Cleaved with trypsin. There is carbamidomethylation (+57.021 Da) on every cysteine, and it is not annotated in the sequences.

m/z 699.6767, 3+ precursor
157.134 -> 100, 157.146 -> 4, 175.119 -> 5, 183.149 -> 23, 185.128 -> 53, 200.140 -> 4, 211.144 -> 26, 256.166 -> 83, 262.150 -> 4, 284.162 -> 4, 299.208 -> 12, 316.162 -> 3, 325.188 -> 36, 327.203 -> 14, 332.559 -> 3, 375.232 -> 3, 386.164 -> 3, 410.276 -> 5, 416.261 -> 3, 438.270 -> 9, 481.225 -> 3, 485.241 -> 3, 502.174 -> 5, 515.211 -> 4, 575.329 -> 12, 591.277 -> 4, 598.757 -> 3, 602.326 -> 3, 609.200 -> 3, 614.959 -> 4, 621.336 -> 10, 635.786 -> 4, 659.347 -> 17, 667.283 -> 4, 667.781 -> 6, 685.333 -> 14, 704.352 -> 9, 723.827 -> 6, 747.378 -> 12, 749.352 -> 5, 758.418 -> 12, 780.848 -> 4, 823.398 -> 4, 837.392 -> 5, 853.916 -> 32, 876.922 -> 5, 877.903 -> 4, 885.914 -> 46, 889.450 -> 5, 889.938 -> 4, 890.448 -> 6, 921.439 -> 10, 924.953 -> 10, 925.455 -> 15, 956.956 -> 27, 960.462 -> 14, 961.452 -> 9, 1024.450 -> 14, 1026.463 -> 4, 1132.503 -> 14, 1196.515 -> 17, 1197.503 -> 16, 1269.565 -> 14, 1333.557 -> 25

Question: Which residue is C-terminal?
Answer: Residue: arginine (R).

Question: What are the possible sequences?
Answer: ALAAPLNIHGDHSDM[Oxidation]YLSR
Assignment confidence: secure, 99%

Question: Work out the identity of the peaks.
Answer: 157.134 = a2+, 175.119 = y1+, 183.149 = internal PL-CO, 185.128 = b2+, 211.144 = internal PL, 256.166 = b3+, 262.150 = y2+, 299.208 = a4+, 325.188 = internal PLN, 327.203 = b4+, 375.232 = y3+, 438.270 = internal PLNI, 575.329 = internal PLNIH, 598.757 = y10++, 621.336 = y5-CH4SO+, 667.283 = y11++, 667.781 = y11++ 13C, 685.333 = y5+, 723.827 = y12++, 780.848 = y13++, 823.398 = y7-CH4SO+, 837.392 = y14++, 853.916 = y15-CH4SO++, 876.922 = y15-H2O++, 885.914 = y15++, 921.439 = y16++, 924.953 = y17-CH4SO++, 925.455 = y17-CH4SO++ 13C, 956.956 = y17++, 1024.450 = y8+, 1132.503 = y10-CH4SO+, 1196.515 = y10+, 1269.565 = y11-CH4SO+, 1333.557 = y11+

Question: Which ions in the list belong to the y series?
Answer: y1, y2, y3, y5, y8, y10, y11, y12, y13, y14, y15, y16 and y17.

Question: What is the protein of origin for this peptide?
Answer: PorA subunit of pyruvate:flavodoxin oxidoreductase (porA, O68223, Helicobacter pylori), residues 117 to 135; the same sequence is also encoded elsewhere (other genes: 27).